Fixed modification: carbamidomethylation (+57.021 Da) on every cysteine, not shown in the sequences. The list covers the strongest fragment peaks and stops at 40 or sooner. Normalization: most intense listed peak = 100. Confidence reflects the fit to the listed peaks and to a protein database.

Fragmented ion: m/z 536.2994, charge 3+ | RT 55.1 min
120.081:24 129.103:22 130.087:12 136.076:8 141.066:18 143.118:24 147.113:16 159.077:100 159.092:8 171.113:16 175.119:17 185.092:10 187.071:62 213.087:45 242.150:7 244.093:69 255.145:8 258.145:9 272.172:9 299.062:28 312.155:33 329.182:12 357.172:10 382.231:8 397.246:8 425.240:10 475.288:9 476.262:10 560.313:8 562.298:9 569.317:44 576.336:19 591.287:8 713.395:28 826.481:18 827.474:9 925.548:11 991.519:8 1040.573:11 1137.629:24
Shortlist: {"DAGLLPDVLHTSLQK": "very high"}
Modified residues: none
Elemental formula: C71H119N19O23
Matched intensity: 78%
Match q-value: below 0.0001
Taxon: Streptomyces peucetius
Observed mass: 1605.876 Da
Residues the ladder does not order: D1-A2, S12-Q14
Annotation:
m/z 147.113: y_1
m/z 475.288: y_4
m/z 576.336: y_5
m/z 713.395: y_6
m/z 826.481: y_7
m/z 925.548: y_8
m/z 1040.573: y_9
m/z 1137.629: y_10
m/z 569.317: y_10++
m/z 187.071: b_2
m/z 244.093: b_3
m/z 129.103: y_1-H2O
m/z 130.087: y_1-NH3
m/z 258.145: y_2-NH3
m/z 560.313: y_10-H2O++
m/z 159.077: a_2
m/z 143.118: int. GL-CO
m/z 171.113: int. GL
m/z 185.092: int. PD-CO
m/z 213.087: int. PD
m/z 242.150: int. LQ
m/z 312.155: int. PDV
m/z 329.182: int. SLQ
m/z 425.240: int. LPDV
m/z 562.298: int. PDVLH

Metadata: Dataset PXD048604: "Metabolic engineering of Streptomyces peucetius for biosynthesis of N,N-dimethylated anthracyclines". Organism: Streptomyces peucetius subsp. caesius. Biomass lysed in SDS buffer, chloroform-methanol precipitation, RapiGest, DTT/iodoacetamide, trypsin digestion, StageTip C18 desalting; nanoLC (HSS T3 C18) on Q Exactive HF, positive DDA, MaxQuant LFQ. The digesting enzyme was trypsin. The mass spectrometer used was Q Exactive HF, with HCD as the fragmentation method.